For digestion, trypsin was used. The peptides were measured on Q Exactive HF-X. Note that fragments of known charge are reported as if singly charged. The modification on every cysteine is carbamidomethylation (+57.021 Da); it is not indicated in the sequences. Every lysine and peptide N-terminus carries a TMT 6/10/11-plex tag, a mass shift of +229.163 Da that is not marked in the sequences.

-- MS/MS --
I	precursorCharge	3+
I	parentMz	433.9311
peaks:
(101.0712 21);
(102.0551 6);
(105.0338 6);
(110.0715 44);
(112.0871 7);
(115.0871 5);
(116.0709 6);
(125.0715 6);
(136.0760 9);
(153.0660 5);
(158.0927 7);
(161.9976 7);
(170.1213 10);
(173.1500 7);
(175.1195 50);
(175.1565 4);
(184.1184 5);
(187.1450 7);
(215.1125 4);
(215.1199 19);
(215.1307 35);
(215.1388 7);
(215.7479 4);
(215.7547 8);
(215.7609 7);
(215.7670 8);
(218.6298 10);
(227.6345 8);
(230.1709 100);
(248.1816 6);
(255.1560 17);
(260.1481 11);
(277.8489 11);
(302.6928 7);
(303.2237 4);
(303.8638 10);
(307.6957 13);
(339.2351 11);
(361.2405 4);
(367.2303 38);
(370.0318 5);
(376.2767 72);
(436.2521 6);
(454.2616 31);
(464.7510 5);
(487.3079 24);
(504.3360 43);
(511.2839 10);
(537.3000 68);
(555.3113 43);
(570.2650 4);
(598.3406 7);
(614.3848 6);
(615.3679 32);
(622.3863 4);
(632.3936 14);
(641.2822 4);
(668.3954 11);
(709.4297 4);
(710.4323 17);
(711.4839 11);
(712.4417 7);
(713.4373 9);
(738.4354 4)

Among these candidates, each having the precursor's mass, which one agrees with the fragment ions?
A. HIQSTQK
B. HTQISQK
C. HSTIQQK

It is C, HSTIQQK.

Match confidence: firm
Fragment matches:
  230.17 tag ion
  376.28 y1
  537.30 b3-H2O
  110.07 immonium H
  555.31 b3
  504.34 y2
  367.23 b1
  615.37 y3-NH3
  454.26 b2
  487.31 y2-NH3
  101.07 immonium Q
  632.39 y3
  668.40 b4
  339.24 a1
  218.63 b2-H2O++
  227.63 b2++
  215.14 internal-TI
  187.15 internal-TI-CO
  614.38 y3-H2O
  436.25 b2-H2O
  184.12 b1++